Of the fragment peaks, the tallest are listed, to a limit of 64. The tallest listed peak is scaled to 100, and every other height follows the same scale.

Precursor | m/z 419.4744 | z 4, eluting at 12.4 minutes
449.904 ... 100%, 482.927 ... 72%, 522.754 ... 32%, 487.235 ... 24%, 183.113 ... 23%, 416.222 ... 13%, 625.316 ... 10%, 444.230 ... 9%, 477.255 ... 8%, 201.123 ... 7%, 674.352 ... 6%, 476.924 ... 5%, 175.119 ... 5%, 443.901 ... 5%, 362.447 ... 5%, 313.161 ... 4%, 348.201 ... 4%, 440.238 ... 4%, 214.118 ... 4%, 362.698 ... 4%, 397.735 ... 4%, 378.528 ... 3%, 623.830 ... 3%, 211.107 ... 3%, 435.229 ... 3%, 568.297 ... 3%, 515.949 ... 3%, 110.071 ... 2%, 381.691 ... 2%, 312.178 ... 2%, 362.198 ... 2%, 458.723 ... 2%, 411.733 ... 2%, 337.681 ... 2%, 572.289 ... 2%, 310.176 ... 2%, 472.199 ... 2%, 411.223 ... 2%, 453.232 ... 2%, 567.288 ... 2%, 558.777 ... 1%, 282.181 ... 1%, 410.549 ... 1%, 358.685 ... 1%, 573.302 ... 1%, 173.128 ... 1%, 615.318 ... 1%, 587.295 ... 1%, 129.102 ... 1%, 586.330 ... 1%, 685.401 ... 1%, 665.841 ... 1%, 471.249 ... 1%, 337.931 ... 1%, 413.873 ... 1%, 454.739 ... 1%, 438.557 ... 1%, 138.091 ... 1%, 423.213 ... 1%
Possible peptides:
* EVVTLRQSHGQQHR	99%
Formula: C69H115N27O22; Precursor mass error: -1.5 ppm; Intensity explained: 64%; Bonds covered: 11 of 13; Neutral mass: 1673.868 Da
Assignments:
449.904 ... 100% <y11^3>, 482.927 ... 72% <y12^3>, 522.754 ... 32% <?>, 487.235 ... 24% <?>, 183.113 ... 23% <?>, 416.222 ... 13% <y10^3>, 625.316 ... 10% <y5>, 444.230 ... 9% <?>, 477.255 ... 8% <?>, 201.123 ... 7% <a2>, 674.352 ... 6% <y11^2>, 476.924 ... 5% <?>, 175.119 ... 5% <y1>, 443.901 ... 5% <?>, 362.447 ... 5% <y12^4>, 313.161 ... 4% <y5^2>, 348.201 ... 4% <?>, 440.238 ... 4% <y3>, 214.118 ... 4% <?>, 362.698 ... 4% <y12^4+i>, 397.735 ... 4% <?>, 378.528 ... 3% <y9^3>, 623.830 ... 3% <y10^2>, 211.107 ... 3% <b2-H2O>, 435.229 ... 3% <?>, 568.297 ... 3% <y4>, 515.949 ... 3% <y13^3>, 110.071 ... 2% <Imm-H>, 381.691 ... 2% <y6^2>, 312.178 ... 2% <y2>, 362.198 ... 2% <?>, 458.723 ... 2% <?>, 411.733 ... 2% <?>, 337.681 ... 2% <y11^4>, 572.289 ... 2% <?>, 310.176 ... 2% <b3-H2O>, 472.199 ... 2% <?>, 411.223 ... 2% <b4-H2O>, 453.232 ... 2% <?>, 567.288 ... 2% <y9^2>, 558.777 ... 1% <y9-NH3^2>, 282.181 ... 1% <?>, 410.549 ... 1% <?>, 358.685 ... 1% <?>, 573.302 ... 1% <?>, 173.128 ... 1% <?>, 615.318 ... 1% <y10-NH3^2>, 587.295 ... 1% <?>, 129.102 ... 1% <?>, 586.330 ... 1% <?>, 685.401 ... 1% <?>, 665.841 ... 1% <y11-NH3^2>, 471.249 ... 1% <?>, 337.931 ... 1% <y11^4+i>, 413.873 ... 1% <?>, 454.739 ... 1% <?>, 438.557 ... 1% <?>, 138.091 ... 1% <?>, 423.213 ... 1% <y3-NH3>

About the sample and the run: Sample conditions: run type: standard. Fragmented using HCD. The peptides are synthetic standards.